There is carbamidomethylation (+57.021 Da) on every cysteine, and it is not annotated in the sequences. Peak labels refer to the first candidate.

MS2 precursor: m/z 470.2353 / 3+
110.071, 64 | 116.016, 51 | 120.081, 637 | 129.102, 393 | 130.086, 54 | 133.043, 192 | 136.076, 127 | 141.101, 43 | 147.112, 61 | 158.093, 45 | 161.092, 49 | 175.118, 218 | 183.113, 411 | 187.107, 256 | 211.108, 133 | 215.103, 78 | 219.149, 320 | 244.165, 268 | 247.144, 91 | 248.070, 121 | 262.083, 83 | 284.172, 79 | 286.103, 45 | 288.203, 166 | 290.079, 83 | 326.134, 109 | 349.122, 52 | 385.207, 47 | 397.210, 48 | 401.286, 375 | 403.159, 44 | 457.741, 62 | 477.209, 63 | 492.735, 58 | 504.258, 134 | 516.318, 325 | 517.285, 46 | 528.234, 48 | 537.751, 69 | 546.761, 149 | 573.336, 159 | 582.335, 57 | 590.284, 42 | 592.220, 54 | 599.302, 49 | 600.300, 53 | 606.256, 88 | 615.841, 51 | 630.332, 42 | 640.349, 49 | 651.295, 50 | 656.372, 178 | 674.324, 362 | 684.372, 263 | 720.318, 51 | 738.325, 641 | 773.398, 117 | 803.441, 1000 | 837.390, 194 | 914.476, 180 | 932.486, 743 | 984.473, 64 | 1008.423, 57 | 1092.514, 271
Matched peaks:
y1: 175.12
y2: 288.20
y3: 401.29
y4: 516.32
y5: 573.34
y6: 656.37
y7: 803.44
y8: 932.49
y9: 1092.51
y9²⁺: 546.76
y10²⁺: 590.28
b4: 477.21
b5: 606.26
y1-NH3: 158.09
y8-H2O: 914.48
y8-H2O²⁺: 457.74
y9-H2O²⁺: 537.75
internal SC: 248.07
internal CE: 290.08
internal FT(-18.01)GD: 403.16
F immonium: 120.08
C(cam) immonium: 133.04
Possible sequences:
  KTSCEFT(-18.01)GDILR - 90%
Modified residues: dehydration on T7; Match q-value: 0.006; Protein match: V-type proton ATPase subunit B, brain isoform (Atp6v1b2, P62815); Residues: 109-120; Protein's organism: Rattus norvegicus; Order not fixed by the main ion series: K1-T2

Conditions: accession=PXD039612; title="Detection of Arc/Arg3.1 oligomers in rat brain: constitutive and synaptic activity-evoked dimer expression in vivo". The sample was obtained from Rattus norvegicus. Protein digestion was performed with trypsin. How were the spectra acquired? On Orbitrap Exploris 480, using HCD.